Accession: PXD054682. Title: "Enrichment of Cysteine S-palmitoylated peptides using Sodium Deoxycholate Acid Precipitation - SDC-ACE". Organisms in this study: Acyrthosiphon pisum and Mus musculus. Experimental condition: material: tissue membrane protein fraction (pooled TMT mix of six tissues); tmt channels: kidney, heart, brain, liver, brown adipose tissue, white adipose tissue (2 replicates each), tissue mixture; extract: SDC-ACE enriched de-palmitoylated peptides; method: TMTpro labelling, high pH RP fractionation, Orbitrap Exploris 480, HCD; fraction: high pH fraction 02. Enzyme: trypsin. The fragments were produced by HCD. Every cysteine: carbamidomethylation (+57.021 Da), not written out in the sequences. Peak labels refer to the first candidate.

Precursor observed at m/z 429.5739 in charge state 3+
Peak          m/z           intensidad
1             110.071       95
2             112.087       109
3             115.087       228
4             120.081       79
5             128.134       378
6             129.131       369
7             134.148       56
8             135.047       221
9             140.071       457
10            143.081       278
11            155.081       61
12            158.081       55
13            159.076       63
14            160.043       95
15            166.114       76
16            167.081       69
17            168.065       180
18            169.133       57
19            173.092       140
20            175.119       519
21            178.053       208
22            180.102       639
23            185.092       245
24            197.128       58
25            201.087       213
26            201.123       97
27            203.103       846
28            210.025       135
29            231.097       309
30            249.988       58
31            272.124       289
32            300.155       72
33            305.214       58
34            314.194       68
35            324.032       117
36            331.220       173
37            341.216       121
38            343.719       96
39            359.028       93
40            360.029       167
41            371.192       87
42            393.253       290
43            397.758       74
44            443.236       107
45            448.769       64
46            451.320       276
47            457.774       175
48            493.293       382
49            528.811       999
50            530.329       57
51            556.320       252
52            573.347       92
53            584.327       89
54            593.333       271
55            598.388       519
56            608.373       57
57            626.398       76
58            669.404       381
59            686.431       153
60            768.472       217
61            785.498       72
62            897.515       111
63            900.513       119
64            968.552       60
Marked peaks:
m/z 175.119: y1+ +R
m/z 331.220: y2+ +R
m/z 166.114: y2++
m/z 573.347: y4+ +LE
m/z 686.431: y5+ +L
m/z 343.719: y5++
m/z 785.498: y6+ +V
m/z 393.253: y6++
m/z 457.774: y7++ +E
m/z 493.293: y8++ +A
m/z 528.811: y9++ +A
m/z 593.333: y10++ +E
m/z 231.097: b2+ +TE
m/z 314.194: y2-NH3+
m/z 443.236: y3-NH3+
m/z 556.320: y4-NH3+
m/z 669.404: y5-NH3+
m/z 768.472: y6-NH3+
m/z 897.515: y7-NH3+
m/z 448.769: y7-H2O++
m/z 968.552: y8-NH3+
m/z 584.327: y10-H2O++
m/z 203.103: a2+
m/z 115.087: int AA-CO
m/z 143.081: int AA
m/z 173.092: int EA-CO
m/z 201.087: int EA
m/z 272.124: int EAA
m/z 300.155: int AEV
m/z 371.192: int AAEV
m/z 112.087: Imm-R-NH3
Peptide: TEAAEVLLERR
Assignment confidence: very strong
Formula: C54H95N17O19
Theoretical neutral mass: 1285.6990 Da
Share of listed intensity explained: 57%
Bonds covered: 9 of 10
Source protein: 3-hydroxyisobutyryl-CoA hydrolase, mitochondrial (Hibch, Q8QZS1)
Position in protein: 32-42
Species: Mus musculus
Termini: one end was not made by the enzyme
Order not shown by the fragments: L8-E9